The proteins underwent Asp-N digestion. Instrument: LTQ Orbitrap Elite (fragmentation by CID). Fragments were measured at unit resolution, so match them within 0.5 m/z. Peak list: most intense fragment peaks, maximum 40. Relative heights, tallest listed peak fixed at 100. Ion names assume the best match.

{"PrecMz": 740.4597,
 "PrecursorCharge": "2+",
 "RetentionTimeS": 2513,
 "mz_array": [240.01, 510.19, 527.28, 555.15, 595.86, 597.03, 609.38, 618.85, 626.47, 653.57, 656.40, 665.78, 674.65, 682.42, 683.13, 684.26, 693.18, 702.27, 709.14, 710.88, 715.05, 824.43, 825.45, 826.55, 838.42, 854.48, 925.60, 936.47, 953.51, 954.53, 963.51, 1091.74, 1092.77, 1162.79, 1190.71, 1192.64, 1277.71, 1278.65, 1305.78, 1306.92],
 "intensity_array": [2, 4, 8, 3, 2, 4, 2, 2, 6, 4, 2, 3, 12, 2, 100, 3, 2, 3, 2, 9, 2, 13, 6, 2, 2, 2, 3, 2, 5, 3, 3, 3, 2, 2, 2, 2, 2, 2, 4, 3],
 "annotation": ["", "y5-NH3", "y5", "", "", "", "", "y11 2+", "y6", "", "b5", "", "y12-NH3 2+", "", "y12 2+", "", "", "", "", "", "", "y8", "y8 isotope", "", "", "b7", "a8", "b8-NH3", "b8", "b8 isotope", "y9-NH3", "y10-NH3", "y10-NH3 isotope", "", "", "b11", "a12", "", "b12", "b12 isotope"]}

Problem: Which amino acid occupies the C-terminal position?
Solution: The residue is arginine (R).

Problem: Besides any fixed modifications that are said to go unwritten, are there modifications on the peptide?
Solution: Nope.

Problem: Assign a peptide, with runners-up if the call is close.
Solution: DKQKRVVVPAALR - 99%

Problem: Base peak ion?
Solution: Identity of m/z 683.13: y12 2+ - the last 12 residues (KQKRVVVPAALR), charge 2+.